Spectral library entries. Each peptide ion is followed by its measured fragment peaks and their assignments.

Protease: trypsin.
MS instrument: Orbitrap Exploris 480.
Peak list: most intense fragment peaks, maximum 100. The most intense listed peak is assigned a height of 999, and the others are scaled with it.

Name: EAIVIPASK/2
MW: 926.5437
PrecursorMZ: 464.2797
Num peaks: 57
110.071 50
120.081 60
129.102 75 y1-H2O
130.086 17 y1-NH3
136.076 50
141.102 15 int. PA-CO
147.113 43 y1
155.081 68
157.133 69 int. AI-CO
169.097 38 int. PA
169.133 11
173.092 132 a2
173.128 11
175.119 28
180.102 13
183.076 80 b2-H2O
183.149 16 int. IP-CO
185.129 24 int. AI
185.165 122 int. IV-CO
199.181 20
201.087 145 b2
211.144 19 int. IP
213.160 85 int. IV
216.135 39 y2-H2O
234.145 160 y2
256.129 71 int. PAS
268.166 65
274.140 24
296.160 77 b3-H2O
305.182 60 y3
313.186 11
314.172 41 b3
367.234 77
369.213 13 int. IPAS
384.224 66 y4-H2O
395.229 65 b4-H2O
399.210 15
401.238 22
402.234 999 y4
456.292 14
497.308 48 y5-H2O
515.318 399 y5
536.268 23
597.408 10
614.387 338 y6
633.334 12
649.355 12
669.404 26
717.453 10
720.391 36
727.471 93 y7
757.384 12
758.389 19
871.473 13
880.435 11
962.517 24
1073.550 22
P(correct): 0.99

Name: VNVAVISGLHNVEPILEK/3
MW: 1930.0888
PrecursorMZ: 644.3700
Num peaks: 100
110.071 71 immonium H
120.081 32
127.087 28
129.102 110 y1-H2O
130.086 79 y1-NH3
143.118 90 int. VA-CO
147.113 186 y1
169.097 144
171.113 154 int. VA
173.129 22 int. IS-CO
183.149 53 int. PI-CO
185.165 33 int. VI-CO
186.124 200 a2
197.092 164 b2-NH3
199.181 26
201.124 32 int. IS
211.145 50 int. PI
213.160 32 int. VI
214.119 999 b2
240.135 60
243.135 26 int. LE
252.110 23 int. HN
258.145 154 y2-H2O
268.166 111
270.182 67 int. VAV
276.155 137 y2
284.197 29 int. AVI
285.156 135 int. NVA
294.181 50
297.156 25
313.187 196 b3
322.187 26
324.228 30 int. PIL
339.203 143
357.213 32 int. VISG
367.197 119 b4-NH3
371.229 28 y3-H2O
384.224 133 b4
389.239 188 y3
428.250 26
453.271 42 int. EPIL
474.252 36
480.220 32 int. HNVE
508.288 27
509.245 23
541.333 28
559.303 24
591.314 31
599.376 352 y5
607.355 35
608.316 41
622.330 27
650.324 24
659.357 44 y12-H2O(2+)
678.393 25
690.361 23
700.386 58
710.406 42 y6-H2O
721.398 76
728.420 114 y6
737.356 110
774.945 74
792.439 31
801.453 30 y15-NH3(2+)
803.443 32
812.485 23
827.487 118 y7
850.440 100
891.505 100
902.476 25
916.517 46 y17(2+)
941.528 305 y8
947.494 52
949.509 115
959.537 32
990.577 27 b10
1020.548 205
1046.572 59
1060.572 169 y9-H2O
1078.588 694 y9
1089.563 32
1117.599 34
1119.620 147
1159.649 62
1173.664 51 y10-H2O
1189.624 28
1191.674 24 y10
1230.680 90 y11-H2O
1233.667 22
1248.692 290 y11
1272.731 31
1329.758 64
1335.725 897 y12
1343.777 31
1430.798 90 y13-H2O
1448.808 750 y13
1473.825 26
1547.879 427 y14
1618.914 749 y15
1717.988 294 y16
P(correct): 0.99

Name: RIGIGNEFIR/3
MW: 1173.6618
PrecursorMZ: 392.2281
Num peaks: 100
110.071 149
120.081 424 immonium F
128.107 48
129.102 329
130.086 101
132.102 41
133.061 36
136.076 252
143.118 71
147.113 240
149.023 109
157.133 999
169.134 77
171.113 70
173.128 108
175.119 254 y1
180.102 130
183.113 38
183.149 38
185.129 188
185.165 104
187.144 55
188.071 66
197.129 70
199.180 36
201.123 105
208.043 284
213.160 38
215.139 40
226.155 103
228.135 87
231.113 66
233.130 60
233.165 55
242.150 213
244.166 952
261.126 105
272.172 90
279.137 59
288.203 197 y2
294.181 40
303.146 34
311.145 42
313.187 106
317.175 69
319.111 39
322.188 52
327.214 252 b3
337.223 95
355.234 153
357.250 238
373.216 32
385.149 35
405.224 48
412.303 146 a4
427.303 94
433.255 81
435.272 177 y3
440.297 137 b4
459.268 51
469.224 72
469.323 29 a5
470.333 156
472.277 31
482.243 27
485.250 50
489.281 36
491.357 47
497.239 41
497.319 123 b5
502.146 74
506.299 52
510.312 44
514.348 28
516.295 37
518.309 152
533.319 31
538.310 121
546.302 35 y4-H2O
564.313 92 y4
572.351 131
580.295 34
580.382 285
581.365 316
582.307 155
598.392 525
611.362 109 b6
619.356 233
623.399 48
632.320 33
651.398 38
683.355 184
700.339 61
718.349 111 y6-NH3
720.333 31
723.378 30 b7-NH3
735.380 29 y6
912.581 42
975.591 43
1165.731 45
P(correct): 0.99

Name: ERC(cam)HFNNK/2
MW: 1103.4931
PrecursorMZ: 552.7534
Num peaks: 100
110.071 83 immonium H
112.087 13 immonium R-NH3
120.081 172 immonium F
129.102 291 y1-H2O
130.086 47 y1-NH3
147.113 104 y1
175.119 19
184.072 16
209.092 70
212.067 19
226.119 100
227.102 12
229.093 16 int. NN
243.145 21 y2-H2O
244.130 87 y2-NH3
251.114 14
261.156 139 y2
262.119 26 int. FN
268.142 14 b2-H2O
269.124 96 b2-NH3
278.145 12
283.118 21 b4-H2O(2+)
285.136 17 int. HF
286.152 53 b2
296.124 16
298.097 21 int. C(cam)H
306.108 22
323.134 52
340.163 11
341.145 20
358.174 48 y3-NH3
374.169 16
375.199 92 y3
394.170 12
400.170 23
414.176 20
418.186 26 a3
423.137 12
431.693 16
445.254 19
446.183 52 b3
465.703 36
479.700 95 b7(2+)
480.193 119
487.222 23
492.229 20
505.240 30 y4-NH3
513.223 25 int. HFNN
522.271 55 y4
526.229 27
527.223 11
536.288 13
543.748 84 parent-H2O(2+)
548.205 19
555.245 271 a4
565.229 45 b4-H2O
566.216 26 b4-NH3
567.249 17
583.240 612 b4
602.270 15
659.323 17 y5
684.304 18
685.289 14
686.312 15
688.741 13
692.320 12
702.313 326 a5
712.297 26 b5-H2O
713.285 26 b5-NH3
730.308 322 b5
747.337 61
773.353 15
799.334 16
809.314 25
816.355 133 a6
819.355 24 y6
826.340 117 b6-H2O
827.328 63 b6-NH3
829.722 14
844.351 659 b6
846.347 15
861.384 35
863.375 14
887.397 24
913.373 104
920.613 15
924.340 63
930.394 38 a7
939.384 31
941.367 148 b7-NH3
942.356 148
958.394 125 b7
959.386 215
975.422 21
975.455 50 y7
976.407 171
1052.436 145
1069.450 246
1087.475 398
1104.499 999 parent
P(correct): 0.99

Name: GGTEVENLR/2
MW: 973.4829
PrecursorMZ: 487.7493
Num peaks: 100
110.071 236
112.087 25 immonium R-NH3
113.071 30
115.050 28 b2
120.081 94
129.102 359
130.086 149
136.076 312
141.066 33
147.113 362
156.077 76
157.109 21 y1-H2O
159.077 21
170.092 83
171.077 18
175.119 169 y1
183.112 34
184.127 24
185.092 40
188.104 20 a3
195.077 20
198.087 129 b3-H2O
200.139 45
201.123 124
203.102 47
204.134 39
207.114 19
213.087 113
216.098 92 b3
218.150 124
219.664 25
229.118 248
231.098 63
242.186 36
244.094 24
260.197 222
270.110 25
270.193 47
271.178 28 y2-NH3
275.209 18
281.125 19
288.203 42 y2
299.135 92
309.121 29
315.177 32
317.219 26
327.130 136 b4-H2O
342.203 40
345.142 26 b4
373.281 60
381.180 19
381.215 74
385.220 28 y3-NH3
398.204 26
402.246 175 y3
403.739 46
404.240 72
407.208 22
412.755 19
426.199 36 b5-H2O
431.763 25
438.318 44
444.258 23
465.324 40
466.313 195
471.287 39
483.339 48
513.280 43 y4-H2O
514.267 23 y4-NH3
522.234 59
531.288 689 y4
543.323 64
566.377 72
594.372 606
624.408 21
630.292 29
630.356 999 y5
658.350 68
669.419 33
670.414 70
701.324 22
705.389 57
729.440 238
740.414 21
741.387 154 y6-H2O
757.435 243
759.398 501 y6
786.410 80
800.479 251
828.471 196
842.440 57 y7-H2O
846.490 41
860.450 36 y7
881.448 43
899.457 135 y8-H2O
923.468 74
938.468 69
957.555 46
1095.523 34
1242.583 111
P(correct): 0.99